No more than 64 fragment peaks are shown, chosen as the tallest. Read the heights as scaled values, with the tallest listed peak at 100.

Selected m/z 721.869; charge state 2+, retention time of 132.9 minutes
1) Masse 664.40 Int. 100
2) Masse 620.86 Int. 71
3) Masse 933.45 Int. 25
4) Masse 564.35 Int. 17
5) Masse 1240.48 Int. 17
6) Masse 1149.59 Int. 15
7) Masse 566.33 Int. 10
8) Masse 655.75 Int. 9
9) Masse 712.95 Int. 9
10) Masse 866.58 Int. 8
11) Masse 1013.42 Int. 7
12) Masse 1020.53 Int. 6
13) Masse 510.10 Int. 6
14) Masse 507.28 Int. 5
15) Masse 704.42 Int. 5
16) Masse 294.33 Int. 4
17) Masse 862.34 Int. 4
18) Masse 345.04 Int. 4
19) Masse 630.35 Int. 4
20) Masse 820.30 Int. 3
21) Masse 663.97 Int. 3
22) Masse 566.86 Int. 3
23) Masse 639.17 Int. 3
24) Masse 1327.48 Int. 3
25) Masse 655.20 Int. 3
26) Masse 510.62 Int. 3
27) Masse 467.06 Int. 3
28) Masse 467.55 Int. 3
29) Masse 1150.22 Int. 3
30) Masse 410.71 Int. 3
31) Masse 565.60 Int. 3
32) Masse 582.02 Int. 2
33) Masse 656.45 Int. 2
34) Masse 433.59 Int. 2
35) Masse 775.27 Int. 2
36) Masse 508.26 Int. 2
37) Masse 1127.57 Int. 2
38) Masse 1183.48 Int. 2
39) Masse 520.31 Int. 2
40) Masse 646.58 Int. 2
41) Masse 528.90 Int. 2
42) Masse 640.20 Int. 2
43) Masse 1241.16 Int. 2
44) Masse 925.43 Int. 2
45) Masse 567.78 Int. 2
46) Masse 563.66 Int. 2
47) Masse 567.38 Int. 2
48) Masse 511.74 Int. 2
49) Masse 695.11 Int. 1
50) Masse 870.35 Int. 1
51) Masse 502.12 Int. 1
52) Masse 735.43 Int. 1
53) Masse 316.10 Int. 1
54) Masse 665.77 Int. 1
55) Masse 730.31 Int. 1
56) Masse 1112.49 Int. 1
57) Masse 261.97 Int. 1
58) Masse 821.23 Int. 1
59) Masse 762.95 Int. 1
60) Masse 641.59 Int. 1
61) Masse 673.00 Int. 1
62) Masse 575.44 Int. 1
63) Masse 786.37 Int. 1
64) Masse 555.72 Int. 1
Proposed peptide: (+304.21)-FDPAMFNISP (0.99)
Modified residues: a TMTpro tag on the N-terminus; Elemental formula: C61[13C]7H100N12[15N]2O18S; Matched intensity: 33%; Backbone bonds with an ion: 5 of 9; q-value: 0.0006; Protein: NudC domain-containing protein 3 (Nudcd3, Q8R1N4); Taxon: Mus musculus; Observed mass: 1441.723 Da; Cleavage: one end was not made by the enzyme
Peak labels:
664.40: b3
1240.48: b8
712.95: prec-H2O²⁺
1013.42: b6
1327.48: b9
1127.57: b7

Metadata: The origin of the sample is Mus musculus. Conditions of this sample: material: retina; mixed conditions: nine mouse strains at 4, 12 and 18 months, both sexes, plus pooled carrier channel. Cleavage enzyme: trypsin. Fragmentation by CID; spectra measured on Orbitrap Eclipse. Fragments were measured at unit resolution, so match them within 0.5 m/z.